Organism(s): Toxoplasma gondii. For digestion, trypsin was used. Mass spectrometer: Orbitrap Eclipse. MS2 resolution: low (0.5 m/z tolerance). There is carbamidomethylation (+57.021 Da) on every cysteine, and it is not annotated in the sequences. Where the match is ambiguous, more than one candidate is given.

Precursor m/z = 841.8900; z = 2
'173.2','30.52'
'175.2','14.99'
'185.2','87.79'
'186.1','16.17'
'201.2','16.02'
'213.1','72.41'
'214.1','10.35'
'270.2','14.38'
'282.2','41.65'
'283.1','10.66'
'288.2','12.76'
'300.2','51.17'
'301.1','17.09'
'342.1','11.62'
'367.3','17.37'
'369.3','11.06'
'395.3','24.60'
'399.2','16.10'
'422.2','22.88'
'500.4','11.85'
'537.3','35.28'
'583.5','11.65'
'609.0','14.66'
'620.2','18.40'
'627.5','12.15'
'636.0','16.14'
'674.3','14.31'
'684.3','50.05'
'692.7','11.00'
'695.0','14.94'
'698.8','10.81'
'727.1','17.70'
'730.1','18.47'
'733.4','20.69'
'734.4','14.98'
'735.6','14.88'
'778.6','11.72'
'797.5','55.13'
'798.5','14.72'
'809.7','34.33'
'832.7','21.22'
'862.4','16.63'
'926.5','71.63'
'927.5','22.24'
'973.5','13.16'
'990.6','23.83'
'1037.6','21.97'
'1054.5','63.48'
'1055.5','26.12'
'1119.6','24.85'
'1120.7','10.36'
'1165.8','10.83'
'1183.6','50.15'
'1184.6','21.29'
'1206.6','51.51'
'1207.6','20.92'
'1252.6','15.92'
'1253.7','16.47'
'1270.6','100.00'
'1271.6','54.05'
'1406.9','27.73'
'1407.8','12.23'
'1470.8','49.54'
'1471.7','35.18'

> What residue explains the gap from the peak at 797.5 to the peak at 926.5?
Between the peaks lies a gap of 129.0, matching glutamate (E), for which the residue mass is 129.0.

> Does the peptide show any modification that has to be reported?
Yes, this peptide has oxidation on M10.

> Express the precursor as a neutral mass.
Result 1681.765 Da; calc: (m/z − 1.00728) × 2.

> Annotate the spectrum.
175.2 y(1), 422.2 y(3), 537.3 y(4), 684.3 y(5), 797.5 y(6), 926.5 y(7), 1054.5 y(8), 1183.6 y(9), 1270.6 y(10), 636.0 y(10)++, 1470.8 y(12), 213.1 b(2), 300.2 b(3), 500.4 b(5), 583.5 y(9)-H2O++, 282.2 b(3)-H2O, 395.3 b(4)-H2O, 185.2 a(2), 798.5 y(6) 13C, 927.5 y(7) 13C, 1055.5 y(8) 13C, 1184.6 y(9) 13C, 1271.6 y(10) 13C, 1471.7 y(12) 13C

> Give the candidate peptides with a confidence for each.
LVSLSEQELM[+15.9949]DCSR, confident, 99%

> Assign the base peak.
m/z 1270.6, ion y(10), the last 10 residues (SEQELMDCSR), charge 1+.